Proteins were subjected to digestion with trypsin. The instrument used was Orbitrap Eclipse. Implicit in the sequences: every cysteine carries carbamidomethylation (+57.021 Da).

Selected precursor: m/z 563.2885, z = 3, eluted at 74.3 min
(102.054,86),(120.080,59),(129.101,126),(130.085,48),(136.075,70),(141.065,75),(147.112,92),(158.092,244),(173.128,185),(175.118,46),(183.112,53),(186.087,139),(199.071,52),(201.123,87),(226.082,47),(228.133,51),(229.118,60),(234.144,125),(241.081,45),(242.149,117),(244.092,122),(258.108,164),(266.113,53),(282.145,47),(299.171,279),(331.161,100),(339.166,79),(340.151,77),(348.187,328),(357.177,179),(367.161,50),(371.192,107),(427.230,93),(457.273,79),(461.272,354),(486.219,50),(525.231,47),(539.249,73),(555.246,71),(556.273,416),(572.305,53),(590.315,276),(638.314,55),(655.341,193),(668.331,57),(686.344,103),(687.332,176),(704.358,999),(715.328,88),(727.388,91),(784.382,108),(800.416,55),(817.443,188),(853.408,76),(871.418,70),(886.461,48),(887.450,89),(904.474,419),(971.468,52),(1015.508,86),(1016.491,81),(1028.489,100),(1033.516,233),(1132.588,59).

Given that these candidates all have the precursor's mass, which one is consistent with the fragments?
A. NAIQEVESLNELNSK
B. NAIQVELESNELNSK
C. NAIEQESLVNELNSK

A, NAIQEVESLNELNSK.

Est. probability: 99%
Peaks accounted for: 102.05 = Imm-E, 129.10 = y1-H2O, 130.09 = y1-NH3, 147.11 = y1, 158.09 = a2, 173.13 = internal SL-CO, 183.11 = internal SL-H2O, 186.09 = b2, 201.12 = internal SL, 226.08 = internal NE-H2O, 228.13 = internal LN, 229.12 = internal EV, 234.14 = y2, 242.15 = internal IQ, 244.09 = internal NE, 258.11 = internal QE, 282.15 = b3-NH3, 299.17 = b3, 331.16 = y3-NH3, 339.17 = internal QEV-H2O, 348.19 = y3, 357.18 = internal QEV, 371.19 = internal IQE, 427.23 = b4, 461.27 = y4, 486.22 = internal QEVE, 539.25 = b5-NH3, 556.27 = b5, 572.31 = y5-H2O, 590.32 = y5, 638.31 = b6-NH3, 655.34 = b6, 686.34 = y6-H2O, 687.33 = y6-NH3, 704.36 = y6, 784.38 = b7, 800.42 = y7-NH3, 817.44 = y7, 853.41 = b8-H2O, 871.42 = b8, 886.46 = y8-H2O, 887.45 = y8-NH3, 904.47 = y8, 1015.51 = y9-H2O, 1016.49 = y9-NH3, 1033.52 = y9, 1132.59 = y10